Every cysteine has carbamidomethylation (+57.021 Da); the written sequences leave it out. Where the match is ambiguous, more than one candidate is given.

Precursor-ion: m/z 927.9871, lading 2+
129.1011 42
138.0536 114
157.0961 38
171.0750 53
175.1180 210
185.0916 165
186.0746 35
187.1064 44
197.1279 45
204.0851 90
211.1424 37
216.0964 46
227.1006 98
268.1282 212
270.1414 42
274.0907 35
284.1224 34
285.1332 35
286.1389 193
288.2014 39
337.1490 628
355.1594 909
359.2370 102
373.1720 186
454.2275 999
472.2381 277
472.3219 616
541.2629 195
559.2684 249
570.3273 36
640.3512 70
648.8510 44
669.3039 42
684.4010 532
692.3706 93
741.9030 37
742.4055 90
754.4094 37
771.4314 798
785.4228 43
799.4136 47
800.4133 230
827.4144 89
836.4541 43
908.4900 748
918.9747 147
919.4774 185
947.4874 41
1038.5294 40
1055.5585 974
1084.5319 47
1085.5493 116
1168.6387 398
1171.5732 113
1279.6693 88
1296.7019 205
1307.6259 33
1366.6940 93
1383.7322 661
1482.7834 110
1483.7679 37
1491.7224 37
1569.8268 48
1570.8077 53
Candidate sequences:
1. (fo)-GVTSVSQIFHSPDLAIR (highly likely, 85%)
Formula: C82H131N23O26 | Precursor error: -2.1 ppm | Intensity explained: 84% | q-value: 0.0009 | Protein's organism: Homo sapiens
Assignments:
  157.0961 a2
  175.1180 y1
  185.0916 b2
  187.1064 internal SV
  216.0964 internal SQ
  268.1282 b3-H2O
  285.1332 internal FH
  286.1389 b3
  288.2014 y2
  355.1594 b4-H2O
  359.2370 y3
  373.1720 b4
  454.2275 b5-H2O
  472.2381 b5
  472.3219 y4
  541.2629 b6-H2O
  559.2684 b6
  570.3273 y5-NH3
  648.8510 y11^2+
  684.4010 y6
  692.3706 y12^2+
  741.9030 y13^2+
  754.4094 y7-NH3
  771.4314 y7
  785.4228 y14^2+
  800.4133 b8
  908.4900 y8
  918.9747 precursor-H2O^2+
  919.4774 precursor-NH3^2+
  947.4874 b9
  1038.5294 y9-NH3
  1055.5585 y9
  1084.5319 b10
  1168.6387 y10
  1171.5732 b11
  1279.6693 y11-NH3
  1296.7019 y11
  1366.6940 y12-NH3
  1383.7322 y12
  1482.7834 y13
  1569.8268 y14

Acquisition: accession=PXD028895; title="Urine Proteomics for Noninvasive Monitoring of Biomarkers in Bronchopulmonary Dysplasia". The sample derives from Homo sapiens. Sample conditions: material: urine; time: within 72 hours of birth; extract: MStern Blotting tryptic digest. The proteins had been digested by trypsin. Acquired on Q Exactive with HCD.